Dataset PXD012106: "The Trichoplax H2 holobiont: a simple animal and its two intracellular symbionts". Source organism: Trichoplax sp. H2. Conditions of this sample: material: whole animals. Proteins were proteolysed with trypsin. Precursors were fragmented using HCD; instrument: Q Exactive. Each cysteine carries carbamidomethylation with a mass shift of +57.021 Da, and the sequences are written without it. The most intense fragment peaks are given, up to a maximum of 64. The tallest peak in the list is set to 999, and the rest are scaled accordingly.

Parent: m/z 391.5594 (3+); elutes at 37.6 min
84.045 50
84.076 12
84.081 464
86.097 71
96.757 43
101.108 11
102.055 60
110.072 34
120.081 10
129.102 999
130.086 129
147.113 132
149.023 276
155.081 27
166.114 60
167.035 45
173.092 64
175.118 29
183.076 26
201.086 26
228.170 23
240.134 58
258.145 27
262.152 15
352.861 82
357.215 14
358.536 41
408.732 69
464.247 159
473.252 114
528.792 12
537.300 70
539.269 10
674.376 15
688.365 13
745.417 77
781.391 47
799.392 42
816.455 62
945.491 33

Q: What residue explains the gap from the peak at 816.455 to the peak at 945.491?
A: The match is glutamate (E): gap 129.036, residue mass 129.043.

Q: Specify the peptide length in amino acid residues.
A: Length: 10 residues.

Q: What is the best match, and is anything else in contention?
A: VKEAAERLEK [high]

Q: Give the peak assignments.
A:
E-H2O immonium: 84.045
K-NH3 immonium: 84.081
L/I immonium: 86.097
K immonium: 101.108
E immonium: 102.055
y(1)-H2O: 129.102
y(1)-NH3: 130.086
y(1): 147.113
b(2): 228.170
y(2)-H2O: 258.145
b(3): 357.215
y(9)+++: 358.536
y(7)++: 408.732
y(8)-H2O++: 464.247
y(8)++: 473.252
y(9)-NH3++: 528.792
y(9)++: 537.300
y(5): 674.376
y(6): 745.417
y(7): 816.455
y(8): 945.491